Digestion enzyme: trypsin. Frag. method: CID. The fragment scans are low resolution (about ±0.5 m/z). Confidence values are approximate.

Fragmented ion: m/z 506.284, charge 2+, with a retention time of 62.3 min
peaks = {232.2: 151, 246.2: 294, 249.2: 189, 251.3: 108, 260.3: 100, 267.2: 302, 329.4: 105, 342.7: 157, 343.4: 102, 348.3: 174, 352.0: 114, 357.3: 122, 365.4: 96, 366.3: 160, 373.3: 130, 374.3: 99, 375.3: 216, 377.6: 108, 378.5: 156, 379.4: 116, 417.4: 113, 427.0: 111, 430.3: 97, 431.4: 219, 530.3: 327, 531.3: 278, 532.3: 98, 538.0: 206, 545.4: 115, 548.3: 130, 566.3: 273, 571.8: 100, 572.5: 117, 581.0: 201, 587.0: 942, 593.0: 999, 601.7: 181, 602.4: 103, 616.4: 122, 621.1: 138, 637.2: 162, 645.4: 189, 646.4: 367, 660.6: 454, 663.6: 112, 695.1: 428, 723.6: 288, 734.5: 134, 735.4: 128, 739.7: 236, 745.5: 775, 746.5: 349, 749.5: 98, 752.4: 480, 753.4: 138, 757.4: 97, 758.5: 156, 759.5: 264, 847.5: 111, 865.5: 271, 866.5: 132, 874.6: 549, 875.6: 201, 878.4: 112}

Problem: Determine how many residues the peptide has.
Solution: Number of residues: 8.

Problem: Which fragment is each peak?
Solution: 260.3: y2 +IK; 545.4: y4 +VW; 646.4: y5 +T; 745.5: y6 +V; 373.3: y6++; 874.6: y7 +E; 267.2: b2 +HE; 366.3: b3 +V; 566.3: b5 +TV; 752.4: b6 +W; 865.5: b7 +I; 249.2: b2-H2O; 348.3: b3-H2O; 548.3: b5-H2O; 847.5: b7-H2O; 746.5: y6 13C; 753.4: b6 13C; 866.5: b7 13C; 875.6: y7 13C

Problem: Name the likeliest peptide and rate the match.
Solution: HEVTVWIK, very strong